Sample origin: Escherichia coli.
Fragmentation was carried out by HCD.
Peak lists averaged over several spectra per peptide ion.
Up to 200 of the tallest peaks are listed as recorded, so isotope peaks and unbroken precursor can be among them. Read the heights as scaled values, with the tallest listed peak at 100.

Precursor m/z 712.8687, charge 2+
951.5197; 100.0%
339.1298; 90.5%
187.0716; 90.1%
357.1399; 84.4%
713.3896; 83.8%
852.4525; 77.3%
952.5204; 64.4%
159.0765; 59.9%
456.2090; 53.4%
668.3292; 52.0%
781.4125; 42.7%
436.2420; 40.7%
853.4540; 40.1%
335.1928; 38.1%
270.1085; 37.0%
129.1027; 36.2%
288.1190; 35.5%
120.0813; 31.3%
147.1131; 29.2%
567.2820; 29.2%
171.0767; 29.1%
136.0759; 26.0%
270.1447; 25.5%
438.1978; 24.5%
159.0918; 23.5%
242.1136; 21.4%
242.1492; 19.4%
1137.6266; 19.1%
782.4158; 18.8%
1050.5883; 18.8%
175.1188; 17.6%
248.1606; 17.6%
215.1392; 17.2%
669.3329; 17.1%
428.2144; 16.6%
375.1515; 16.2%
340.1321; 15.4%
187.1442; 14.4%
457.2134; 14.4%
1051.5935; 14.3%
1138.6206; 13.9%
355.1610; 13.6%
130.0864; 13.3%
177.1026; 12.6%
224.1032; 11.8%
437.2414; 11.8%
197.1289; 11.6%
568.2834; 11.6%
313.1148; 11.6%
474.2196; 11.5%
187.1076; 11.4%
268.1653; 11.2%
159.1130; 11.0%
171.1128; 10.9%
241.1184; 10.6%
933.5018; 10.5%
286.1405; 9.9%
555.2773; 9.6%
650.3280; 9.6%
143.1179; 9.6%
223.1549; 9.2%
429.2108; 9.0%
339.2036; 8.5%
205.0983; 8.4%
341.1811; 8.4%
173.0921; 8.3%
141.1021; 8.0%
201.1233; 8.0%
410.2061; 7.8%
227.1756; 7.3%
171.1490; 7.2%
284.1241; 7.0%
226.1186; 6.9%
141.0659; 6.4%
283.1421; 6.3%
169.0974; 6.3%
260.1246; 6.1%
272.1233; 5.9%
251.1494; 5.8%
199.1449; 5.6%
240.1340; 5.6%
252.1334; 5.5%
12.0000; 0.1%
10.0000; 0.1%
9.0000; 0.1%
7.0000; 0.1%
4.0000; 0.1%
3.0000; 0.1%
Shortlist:
- DATSVVALTMTSTK [secure]
PTMs: none
Monoisotopic mass: 1423.7228 Da
Explained intensity: 66%
Backbone bonds with an ion: 12 of 13
What each peak is:
147.1131 → y1
248.1606 → y2
335.1928 → y3
436.2420 → y4
567.2820 → y5
668.3292 → y6
781.4125 → y7
852.4525 → y8
951.5197 → y9
1050.5883 → y10
1137.6266 → y11
187.0716 → b2
288.1190 → b3
375.1515 → b4
474.2196 → b5
129.1027 → y1-H2O
130.0864 → y1-NH3
933.5018 → y9-H2O
270.1085 → b3-H2O
357.1399 → b4-H2O
456.2090 → b5-H2O
555.2773 → b6-H2O
159.0765 → a2
260.1246 → a3
143.1179 → int(VA-CO)
159.1130 → int(SV-CO)
169.0974 → int(SV-H2O)
171.1128 → int(VA)
171.1490 → int(VV-CO)
173.0921 → int(AT)
187.1076 → int(SV)
187.1442 → int(LT-CO)
197.1289 → int(LT-H2O)
199.1449 → int(VV)
215.1392 → int(LT)
437.2414 → y4 iso1
457.2134 → b5-H2O iso1
568.2834 → y5 iso1
669.3329 → y6 iso1
782.4158 → y7 iso1
853.4540 → y8 iso1
952.5204 → y9 iso1
1051.5935 → y10 iso1
1138.6206 → y11 iso1